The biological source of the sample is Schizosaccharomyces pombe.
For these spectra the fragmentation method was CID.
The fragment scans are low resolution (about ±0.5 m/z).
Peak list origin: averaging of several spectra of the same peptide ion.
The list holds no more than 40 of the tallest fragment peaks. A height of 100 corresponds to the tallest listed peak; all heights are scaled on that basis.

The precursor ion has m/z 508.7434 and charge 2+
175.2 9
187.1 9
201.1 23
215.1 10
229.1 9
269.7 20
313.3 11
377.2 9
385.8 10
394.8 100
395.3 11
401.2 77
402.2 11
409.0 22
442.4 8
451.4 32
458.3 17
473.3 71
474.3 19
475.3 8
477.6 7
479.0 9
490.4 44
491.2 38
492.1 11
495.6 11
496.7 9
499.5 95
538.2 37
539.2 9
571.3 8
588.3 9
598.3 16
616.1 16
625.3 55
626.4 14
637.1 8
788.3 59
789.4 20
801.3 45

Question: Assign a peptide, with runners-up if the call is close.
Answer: DIYSHPER, firm

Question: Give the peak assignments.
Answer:
y1 175.2
y3 401.2
y4 538.2
y4 2+ 269.7
y5 625.3
y5 2+ 313.3
y6 788.3
y6 2+ 394.8
y7 2+ 451.4
b2 229.1
b5 616.1
y7-H2O 2+ 442.4
b5-H2O 598.3
a2 201.1
p-H2O 2+ 499.5
y3 iso1 402.2
y4 iso1 539.2
y5 iso1 626.4
y6 iso1 789.4

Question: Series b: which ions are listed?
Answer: b2 and b5.